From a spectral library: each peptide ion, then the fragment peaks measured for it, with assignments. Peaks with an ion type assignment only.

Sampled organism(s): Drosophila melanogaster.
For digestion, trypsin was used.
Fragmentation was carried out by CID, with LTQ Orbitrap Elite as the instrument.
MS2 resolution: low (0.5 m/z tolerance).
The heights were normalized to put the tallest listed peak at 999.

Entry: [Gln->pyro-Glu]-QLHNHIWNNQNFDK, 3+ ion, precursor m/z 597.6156
362.3 452 b3
456.9 575 b7++
476.2 288 b4
514.0 702 b8++
523.4 464 y4
533.4 261 y8++
570.7 304 b9++
613.4 999 b5
614.4 322 b5 isotope
635.0 508 b10++
692.2 260 b11++
726.5 634 b6
727.6 315 b6 isotope
765.6 776 b12++ or y6
823.3 378 b13++
879.5 672 y7
1065.7 394 y8
Conf.: 99%

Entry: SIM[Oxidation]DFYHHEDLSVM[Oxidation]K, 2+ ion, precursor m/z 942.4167
593.4 57 y5
711.7 43 y11++
755.3 30 b6-H2O
773.5 37 b6
819.7 40 y7-H2O
837.7 96 y7
842.6 82 y13++
910.7 999 b7
911.6 40 b7 isotope
974.6 57 y8
975.5 26 y8 isotope
1047.6 67 b8
1048.5 29 b8 isotope
1111.6 68 y9
1112.7 60 y9 isotope
1176.7 37 b9
1274.8 34 y10
1291.6 62 b10
1292.7 34 b10 isotope
1473.7 26 b12-H2O
Conf.: 99%

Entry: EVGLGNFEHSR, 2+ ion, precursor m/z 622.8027
262.3 185 y2
286.3 93 b3
381.4 183 b4-H2O or y3-H2O
395.4 107 y6++
399.3 327 y3 or b4
509.0 999 y9++
528.3 285 y4
552.5 92 b6-H2O
558.4 210 y10++
675.5 289 y5
676.5 121 y5 isotope
699.4 186 b7-H2O
789.5 229 y6
790.5 111 y6 isotope
829.5 126 b8-NH3 or y7-NH3
846.6 892 y7 or b8
1016.7 214 y9
Conf.: 99%